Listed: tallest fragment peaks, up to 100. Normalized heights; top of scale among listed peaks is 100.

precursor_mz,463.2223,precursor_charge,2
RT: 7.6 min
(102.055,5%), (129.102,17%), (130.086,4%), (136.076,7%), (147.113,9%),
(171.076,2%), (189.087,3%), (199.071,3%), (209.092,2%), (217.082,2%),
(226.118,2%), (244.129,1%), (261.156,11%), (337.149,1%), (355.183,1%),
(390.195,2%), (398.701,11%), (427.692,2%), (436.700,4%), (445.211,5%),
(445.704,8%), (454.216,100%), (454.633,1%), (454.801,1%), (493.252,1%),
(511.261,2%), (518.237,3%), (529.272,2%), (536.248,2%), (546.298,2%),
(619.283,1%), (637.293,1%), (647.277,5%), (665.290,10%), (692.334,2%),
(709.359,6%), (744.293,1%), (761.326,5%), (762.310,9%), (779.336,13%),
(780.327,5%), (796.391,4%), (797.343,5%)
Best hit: ESYRENK (confidence 0.99)
Modifications: none
Theoretical neutral mass: 924.4301 Da
Matched intensity: 85%
Bond coverage: 6 of 6
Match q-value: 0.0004
Protein match: Prospero homeobox protein 1 (Prox1, P48437)
Residues: 202-208
Protein's organism: Mus musculus
Residues the ladder does not order: none
Identified fragments:
m/z 147.113: y1
m/z 261.156: y2
m/z 390.195: y3
m/z 546.298: y4
m/z 709.359: y5
m/z 355.183: y5^2+
m/z 796.391: y6
m/z 398.701: y6^2+
m/z 217.082: b2
m/z 536.248: b4
m/z 665.290: b5
m/z 779.336: b6
m/z 129.102: y1-H2O
m/z 130.086: y1-NH3
m/z 244.129: y2-NH3
m/z 529.272: y4-NH3
m/z 692.334: y5-NH3
m/z 199.071: b2-H2O
m/z 518.237: b4-H2O
m/z 647.277: b5-H2O
m/z 761.326: b6-H2O
m/z 762.310: b6-NH3
m/z 102.055: a1
m/z 189.087: a2
m/z 637.293: a5
m/z 454.216: p-H2O^2+
m/z 136.076: imm. Y

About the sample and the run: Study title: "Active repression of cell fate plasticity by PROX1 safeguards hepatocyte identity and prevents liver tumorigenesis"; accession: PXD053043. The sample derives from Mus musculus. The study asks whether lineage-specific repressors such as PROX1 actively suppress alternative cell fates to safeguard hepatocyte identity and prevent liver cancer. For the proteomics part, PROX1 was immunoprecipitated from nuclear lysates of mouse liver and hippocampus, with control IgG pull-downs, to identify PROX1 interaction partners. Sample details: strain: C57BL/6N; extract: nuclear lysate immunoprecipitation. Proteolysis: trypsin. Recorded with HCD fragmentation (instrument: Orbitrap Exploris 480).